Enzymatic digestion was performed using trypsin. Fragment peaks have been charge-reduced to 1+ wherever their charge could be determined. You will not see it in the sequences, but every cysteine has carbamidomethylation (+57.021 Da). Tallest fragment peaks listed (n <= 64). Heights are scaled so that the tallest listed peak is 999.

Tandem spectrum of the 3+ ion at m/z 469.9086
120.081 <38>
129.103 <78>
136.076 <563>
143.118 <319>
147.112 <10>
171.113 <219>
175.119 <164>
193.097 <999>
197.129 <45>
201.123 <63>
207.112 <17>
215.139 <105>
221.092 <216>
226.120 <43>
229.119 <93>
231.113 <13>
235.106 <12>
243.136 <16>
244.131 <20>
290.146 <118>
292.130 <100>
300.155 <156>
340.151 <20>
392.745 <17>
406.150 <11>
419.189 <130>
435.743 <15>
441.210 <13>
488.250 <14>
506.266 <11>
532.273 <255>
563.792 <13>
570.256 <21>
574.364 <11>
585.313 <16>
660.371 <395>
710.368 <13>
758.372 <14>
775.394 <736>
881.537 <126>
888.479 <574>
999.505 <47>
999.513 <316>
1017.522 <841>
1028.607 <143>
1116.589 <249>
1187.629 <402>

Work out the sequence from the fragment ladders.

With a charge of 3+, the precursor at m/z 469.9086 amounts to 1406.704 Da as a neutral molecule.

y series, C-terminal residue first, counted from water plus a proton (19.018):
y1 175.119: +156.101 = R
y2 290.146: +115.027 = D
y3 419.189: +129.043 = E
y4 532.273: +113.084 = L/I
y5 660.371: +128.098 = K
y6 775.394: +115.023 = D
y7 888.479: +113.085 = L/I
y8 1017.522: +129.043 = E
y9 1116.589: +99.067 = V
y10 1187.629: +71.040 = A
From the last y ion to the whole peptide (MH+): 220.08 = a gap that could be G + Y

b ladder, read from the N-terminal end, beginning with a proton (1.007):
b2 221.092: +220.085 = a gap that could be G + Y
b3 292.130: +71.038 = A

These singly charged ions give only part of the sequence: (220.085 Da)AVELDKLEDR. Leu and Ile weigh the same, so both are written L.

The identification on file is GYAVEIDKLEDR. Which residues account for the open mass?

220.085: GY, 220.085 by calculation
Total: 1406.704 Da calculated, 1406.704 Da from the precursor.

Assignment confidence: 0.99
Peaks accounted for: a2 193.10 | y8 1017.52 | y6 775.39 | y7 888.48 | imm. Y 136.08 | y10 1187.63 | y5 660.37 | internal AV-CO 143.12 | y8-H2O 999.51 | y4 532.27 | y9 1116.59 | internal AV 171.11 | b2 221.09 | y1 175.12 | internal AVE 300.16 | y3 419.19 | y2 290.15 | internal EI-CO 215.14 | b3 292.13 | internal VE 229.12 | internal VE-CO 201.12 | internal DK 244.13 | internal YA-CO 207.11 | internal EI 243.14 | y10-H2O++ 585.31 | y7-H2O++ 435.74 | y6-NH3 758.37 | internal YA 235.11